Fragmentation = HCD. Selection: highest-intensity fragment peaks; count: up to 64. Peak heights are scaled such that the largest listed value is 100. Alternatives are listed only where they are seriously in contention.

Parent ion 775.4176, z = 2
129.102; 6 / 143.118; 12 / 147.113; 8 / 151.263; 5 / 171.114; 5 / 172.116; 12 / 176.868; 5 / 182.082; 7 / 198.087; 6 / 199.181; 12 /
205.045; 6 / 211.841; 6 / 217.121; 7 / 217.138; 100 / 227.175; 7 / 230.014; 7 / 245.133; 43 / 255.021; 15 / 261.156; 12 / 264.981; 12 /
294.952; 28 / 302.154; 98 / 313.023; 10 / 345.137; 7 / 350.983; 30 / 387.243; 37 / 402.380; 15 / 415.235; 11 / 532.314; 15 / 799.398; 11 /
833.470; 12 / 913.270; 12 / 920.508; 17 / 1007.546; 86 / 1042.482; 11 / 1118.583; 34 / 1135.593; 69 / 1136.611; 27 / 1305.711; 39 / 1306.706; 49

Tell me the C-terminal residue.
Lysine, written K.

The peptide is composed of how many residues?
15 residues in total.

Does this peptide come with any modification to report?
No, none.

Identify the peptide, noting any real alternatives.
* MIGLQSSSTLGTLNK (confident)

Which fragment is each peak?
y1 (147.11), y2 (261.16), y5 (532.31), y8 (833.47), y9 (920.51), y10 (1007.55), y11 (1135.59), y13 (1305.71), b2 (245.13), b3 (302.15), b4 (415.24), y1-H2O (129.10), y11-NH3 (1118.58), a2 (217.14), a4 (387.24), IG-CO internal (143.12), IG internal (171.11), y13 M+1 (1306.71)

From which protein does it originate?
ATPase PAAT (PAAT, Q9H8K7), residues 237 to 251.

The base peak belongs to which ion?
That's a2 at m/z 217.138, in other words the first 2 residues (MI), charge 1+, minus CO.

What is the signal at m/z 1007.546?
m/z 1007.546 is y10: the last 10 residues (SSSTLGTLNK), charge 1+.

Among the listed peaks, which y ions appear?
y1, y2, y5, y8, y9, y10, y11 and y13.